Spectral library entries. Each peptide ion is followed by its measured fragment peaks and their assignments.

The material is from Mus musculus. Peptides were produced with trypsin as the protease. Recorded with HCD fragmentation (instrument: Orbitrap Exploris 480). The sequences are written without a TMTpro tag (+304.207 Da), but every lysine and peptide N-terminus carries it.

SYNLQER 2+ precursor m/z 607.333
1058.537 100
1053.521 60
1052.521 59
1057.532 56
175.120 51 y1
1056.530 48
669.357 36 b3
1051.523 22
782.442 18 b4
1041.513 17
555.314 14 b2
564.408 13
392.249 12 b1
451.323 11
158.093 11 y1-NH3
1035.495 11
489.270 8
984.492 8
136.077 7 Imm-Y
1176.685 7
1087.535 7
795.453 7
1085.527 7
230.172 6
312.180 6
305.216 6 whole tag
642.324 6 y5-NH3
545.308 6 y4
1039.498 6
754.447 6 a4
304.164 5 y2
822.417 5 y6
380.159 5
910.502 5 b5
659.351 5 y5
432.223 5 y3
269.126 5
1034.500 5
1038.510 5
278.116 4
397.186 4
415.196 4 y3-NH3
1082.521 4
1080.521 4
1084.527 4
233.182 4
398.170 4
982.487 4
981.485 4
966.472 4
635.272 4
287.137 4 y2-NH3
909.451 4
232.178 4
641.362 3 a3
653.281 3
369.213 3
242.152 3
774.474 3
248.196 3
258.110 3
355.164 3
597.325 3
527.318 3 a2
Posterior probability: 99%

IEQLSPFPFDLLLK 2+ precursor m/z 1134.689
675.406 100 b3
875.523 88 b5
451.324 87 y1
788.491 75 b4
418.302 72 b1
564.409 59 y2
1150.733 57 y7 13C
547.346 53 b2
1394.858 47
360.158 43 PFD internal
1149.731 43 y7
305.216 42 whole tag
390.307 40 a1
1119.647 36 b7
790.579 36 y4
677.494 36 y3
230.172 33
1393.853 25 y9
857.512 23 b5-H2O
647.410 21 a3
1481.891 20
760.495 20 a4
473.243 20 PFDL internal
905.607 16 y5
1479.802 16
233.182 15
586.328 15 PFDLL internal
1091.651 14 a7
2114.250 14
2109.235 13
604.281 13 PFPFD internal
847.529 13 a5
217.135 12 PF-CO internal
1480.901 11
245.131 11 PF internal
1592.885 10
1297.805 9 y8 13C
2108.238 9
1705.975 9
2112.239 9
388.291 8
519.350 8 a2
445.248 8 LSPF internal
831.454 8
1478.797 8 b10
717.367 7 PFPFDL internal
1594.973 7
232.179 6
1296.801 6 y8
564.374 6
1819.059 6
1852.078 5
846.521 5
973.583 5 b6 13C
558.333 5
699.412 5 PFDLLL internal
972.576 5 b6
845.512 5
830.450 5
120.082 5 Imm-F
691.313 4
1376.849 4
175.120 4
1237.729 4
Posterior probability: 99%

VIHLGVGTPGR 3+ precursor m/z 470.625
517.369 100 b2
643.355 71 y7
404.284 52 b1
756.439 31 y8
312.168 28 y3-NH3
327.718 26 b3++
487.264 22 y5
329.195 10 y3
654.429 9 b3
586.333 9 y6
175.120 8 y1
376.289 8 a1
893.499 7 y9
599.328 7
412.771 7 b5++
489.375 6 a2
251.151 6 IH internal
625.344 5 y7-H2O
626.433 5 a3
223.156 5 IH-CO internal
269.162 4
172.109 4
158.093 4 y1-NH3
305.215 4 whole tag
305.723 3
447.254 3 y9++
384.260 3 b4++
1006.585 3 y10
516.366 3
313.721 3
712.413 3
166.062 2
608.318 2
738.428 2 y8-H2O
215.115 2 y2-NH3
155.082 2 PG internal
443.238 2
430.242 2 y4
234.124 2
626.328 2 y7-NH3
287.172 1
171.113 1 LG internal
403.282 1
490.817 1 b7++
448.309 1
542.307 1
157.098 1 GV internal
403.300 1
336.168 1
421.311 1
214.119 1 GVG internal
426.211 1
Posterior probability: 99%

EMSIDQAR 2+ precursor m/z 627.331
1093.521 100
374.218 89 y3
1092.521 71
175.120 64 y1
1098.538 46
1097.533 40
1091.523 27
880.449 24 b5
652.335 22 b3
1076.497 20
820.403 19 y7
434.261 18 b1
158.094 18 y1-NH3
1075.495 15
678.363 13
565.303 13 b2
233.182 11
451.324 10
548.254 9
136.077 9
246.158 9 y2
248.196 9
689.361 9 y6
357.191 9 y3-NH3
1092.694 8
949.446 8
230.172 8
489.245 7 y4
1079.509 7
1081.521 7
356.207 7 y3-H2O
765.423 7 b4
1122.523 6
176.093 6
1074.495 6
468.193 6
1117.584 6
1120.519 6
229.132 6 y2-NH3
244.095 6
455.192 5
156.078 5
634.327 5 b3-H2O
155.083 5
554.763 5
148.165 5
339.181 5
816.627 5
123.340 5
195.090 5
473.875 5
139.717 4
483.170 4
605.342 4
590.351 4
783.413 4
348.259 4
364.119 4
287.053 4
579.273 4
340.164 4
186.545 4
204.365 4
223.679 4
Posterior probability: 99%